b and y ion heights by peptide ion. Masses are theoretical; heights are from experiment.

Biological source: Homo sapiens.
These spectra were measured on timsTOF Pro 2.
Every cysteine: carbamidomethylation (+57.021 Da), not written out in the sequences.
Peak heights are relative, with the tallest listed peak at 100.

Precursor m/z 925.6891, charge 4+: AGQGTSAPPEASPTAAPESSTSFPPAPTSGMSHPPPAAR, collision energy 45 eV
	415.19 ... 100 "b_5"
	482.25 ... 83 "y_9++"
	502.23 ... 43 "b_6"
	511.30 ... 64 "y_5"
	573.26 ... 28 "b_7"
	608.35 ... 43 "y_6"
	653.32 ... 60 "y_13++"
	670.32 ... 42 "b_8"
	785.89 ... 75 "y_16++"
	859.43 ... 78 "y_17++"
	967.45 ... 13 "b_11"
	1054.48 ... 30 "b_12"
	1153.55 ... 61 "y_23++"

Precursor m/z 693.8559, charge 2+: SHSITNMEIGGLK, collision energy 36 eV
	225.10 ... 75 "b_2"
	374.24 ... 43 "y_4"
	487.32 ... 64 "y_5"
	616.37 ... 99 "y_6"
	747.41 ... 31 "y_7"
	861.45 ... 100 "y_8"
	900.39 ... 26 "b_8"
	962.50 ... 71 "y_9"
	1075.58 ... 19 "y_10"
	1162.61 ... 47 "y_11"

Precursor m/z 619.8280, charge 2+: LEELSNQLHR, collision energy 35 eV
	372.18 ... 46 "b_3"
	553.32 ... 35 "y_4"
	572.29 ... 90 "b_5"
	667.36 ... 57 "y_5"
	754.40 ... 69 "y_6"
	814.39 ... 51 "b_7"
	867.48 ... 100 "y_7"
	927.48 ... 37 "b_8"
	996.52 ... 75 "y_8"
	1125.56 ... 50 "y_9"

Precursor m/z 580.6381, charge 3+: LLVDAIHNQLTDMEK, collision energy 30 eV
	407.20 ... 45 "y_3"
	522.22 ... 42 "y_4"
	558.26 ... 43 "y_9++"
	623.27 ... 25 "y_5"
	650.32 ... 58 "y_11++"
	707.84 ... 100 "y_12++"
	736.35 ... 39 "y_6"
	757.37 ... 42 "y_13++"
	797.40 ... 48 "b_14++"
	813.91 ... 41 "y_14++"
	864.41 ... 24 "y_7"
	978.46 ... 31 "y_8"
	1004.55 ... 50 "b_9"
	1115.52 ... 29 "y_9"

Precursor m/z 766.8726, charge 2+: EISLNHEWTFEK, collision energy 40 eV
	423.22 ... 94 "y_3"
	524.27 ... 57 "y_4"
	557.29 ... 44 "b_5"
	694.35 ... 35 "b_6"
	710.35 ... 22 "y_5"
	823.39 ... 64 "b_7"
	839.39 ... 60 "y_6"
	976.45 ... 100 "y_7"
	1009.47 ... 58 "b_8"
	1090.50 ... 43 "y_8"
	1110.52 ... 60 "b_9"
	1257.59 ... 69 "b_10"
	1290.61 ... 36 "y_10"
	1386.63 ... 34 "b_11"

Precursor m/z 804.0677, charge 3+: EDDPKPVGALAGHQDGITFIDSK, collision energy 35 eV
	234.14 ... 100 "y_2"
	360.10 ... 29 "b_3"
	462.26 ... 56 "y_4"
	644.32 ... 43 "b_13++"
	708.35 ... 83 "b_14++"
	710.37 ... 53 "y_6"
	815.42 ... 16 "y_16++"
	864.95 ... 69 "y_17++"
	880.48 ... 49 "y_8"
	913.48 ... 78 "y_18++"
	977.52 ... 57 "y_19++"
	1083.56 ... 69 "y_21++"
	1123.56 ... 11 "y_10"
	1388.68 ... 14 "y_13"

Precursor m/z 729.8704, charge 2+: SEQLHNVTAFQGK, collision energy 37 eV
	332.19 ... 66 "y_3"
	345.14 ... 81 "b_3"
	479.26 ... 96 "y_4"
	550.30 ... 74 "y_5"
	595.28 ... 67 "b_5"
	651.35 ... 45 "y_6"
	709.33 ... 85 "b_6"
	750.41 ... 75 "y_7"
	808.39 ... 18 "b_7"
	864.46 ... 100 "y_8"
	909.44 ... 36 "b_8"
	980.48 ... 62 "b_9"
	1001.52 ... 45 "y_9"
	1114.60 ... 8 "y_10"
	1127.55 ... 50 "b_10"
	1255.61 ... 49 "b_11"

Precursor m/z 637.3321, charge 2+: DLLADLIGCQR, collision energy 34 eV
	229.12 ... 47 "b_2"
	303.18 ... 26 "y_2"
	342.20 ... 40 "b_3"
	413.24 ... 26 "b_4"
	463.21 ... 36 "y_3"
	520.23 ... 75 "y_4"
	528.27 ... 33 "b_5"
	633.31 ... 77 "y_5"
	641.35 ... 16 "b_6"
	746.40 ... 94 "y_6"
	754.43 ... 38 "b_7"
	861.42 ... 96 "y_7"
	932.46 ... 100 "y_8"
	1045.55 ... 26 "y_9"

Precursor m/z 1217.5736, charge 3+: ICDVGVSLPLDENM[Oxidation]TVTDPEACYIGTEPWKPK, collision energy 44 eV
	389.15 ... 44 "b_3"
	488.22 ... 47 "b_4"
	545.24 ... 100 "b_5"
	644.31 ... 87 "b_6"
	689.84 ... 5 "y_11++"
	731.34 ... 56 "b_7"
	838.41 ... 84 "y_14++"
	844.42 ... 38 "b_8"
	942.50 ... 27 "y_8"
	1055.59 ... 24 "y_9"
	1299.08 ... 46 "y_22++"
	1404.15 ... 58 "y_24++"
	1460.69 ... 49 "y_25++"
	1689.30 ... 22 "y_30++"

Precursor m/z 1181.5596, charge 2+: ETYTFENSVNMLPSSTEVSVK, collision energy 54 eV
	394.16 ... 81 "b_3"
	432.28 ... 75 "y_4"
	561.32 ... 71 "y_5"
	836.44 ... 73 "y_8"
	885.36 ... 44 "b_7"
	933.49 ... 57 "y_9"
	1071.46 ... 61 "b_9"
	1316.55 ... 100 "b_11"

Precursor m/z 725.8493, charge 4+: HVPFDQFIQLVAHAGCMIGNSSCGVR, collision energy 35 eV
	491.24 ... 43 "y_4"
	596.28 ... 41 "b_5"
	665.30 ... 43 "y_6"
	724.34 ... 35 "b_6"
	779.35 ... 44 "y_7"
	836.37 ... 72 "y_8"
	871.41 ... 58 "b_7"
	958.95 ... 74 "y_18++"
	984.49 ... 25 "b_8"
	1015.49 ... 100 "y_19++"
	1285.59 ... 48 "b_23++"

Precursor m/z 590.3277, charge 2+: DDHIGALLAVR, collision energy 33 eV
	368.12 ... 66 "b_3"
	571.39 ... 40 "y_5"
	609.26 ... 36 "b_6"
	642.43 ... 44 "y_6"
	699.45 ... 100 "y_7"
	722.35 ... 50 "b_7"
	812.54 ... 27 "y_8"
	835.43 ... 21 "b_8"
	906.47 ... 18 "b_9"
	1005.54 ... 47 "b_10"